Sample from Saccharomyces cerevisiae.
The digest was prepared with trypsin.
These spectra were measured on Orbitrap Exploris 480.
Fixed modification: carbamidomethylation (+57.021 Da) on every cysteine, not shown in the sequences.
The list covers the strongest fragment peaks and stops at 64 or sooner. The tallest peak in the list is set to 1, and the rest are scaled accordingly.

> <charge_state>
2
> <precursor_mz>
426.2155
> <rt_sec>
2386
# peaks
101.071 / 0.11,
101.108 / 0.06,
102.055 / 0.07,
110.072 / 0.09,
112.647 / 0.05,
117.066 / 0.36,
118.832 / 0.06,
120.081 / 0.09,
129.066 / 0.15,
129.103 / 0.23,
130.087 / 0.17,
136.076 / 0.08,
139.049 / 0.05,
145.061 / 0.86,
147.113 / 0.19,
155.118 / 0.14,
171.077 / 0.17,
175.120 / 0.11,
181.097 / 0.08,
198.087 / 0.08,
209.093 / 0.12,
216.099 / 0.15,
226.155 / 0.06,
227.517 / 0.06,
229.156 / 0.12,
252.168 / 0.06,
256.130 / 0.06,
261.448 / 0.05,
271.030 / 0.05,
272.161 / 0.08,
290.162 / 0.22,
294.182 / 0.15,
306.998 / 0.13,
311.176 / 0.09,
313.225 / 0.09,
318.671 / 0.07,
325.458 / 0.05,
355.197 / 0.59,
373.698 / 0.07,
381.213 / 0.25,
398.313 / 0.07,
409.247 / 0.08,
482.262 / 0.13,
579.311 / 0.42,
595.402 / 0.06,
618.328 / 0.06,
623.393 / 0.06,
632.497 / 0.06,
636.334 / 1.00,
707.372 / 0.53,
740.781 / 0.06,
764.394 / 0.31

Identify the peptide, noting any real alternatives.
SGAGPTSFK
Assignment confidence: high, 99%

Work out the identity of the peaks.
mz,ion
147.113,y1
294.182,y2
381.213,y3
482.262,y4
579.311,y5
290.162,y5(2+)
636.334,y6
318.671,y6(2+)
707.372,y7
764.394,y8
145.061,b2
216.099,b3
129.103,y1-18
130.087,y1-17
618.328,y6-18
373.698,y8-18(2+)
198.087,b3-18
117.066,a2
101.071,internal-GA-28
129.066,internal-GA
256.130,internal-GPT
101.108,immonium K
120.081,immonium F

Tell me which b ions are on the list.
b2 and b3.

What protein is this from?
Rotenone-insensitive NADH-ubiquinone oxidoreductase, mitochondrial (NDI1, P32340), residues 33 to 41.

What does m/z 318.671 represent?
The peak at m/z 318.671 is assigned to y6(2+), which represents the last 6 residues (GPTSFK), charge 2+.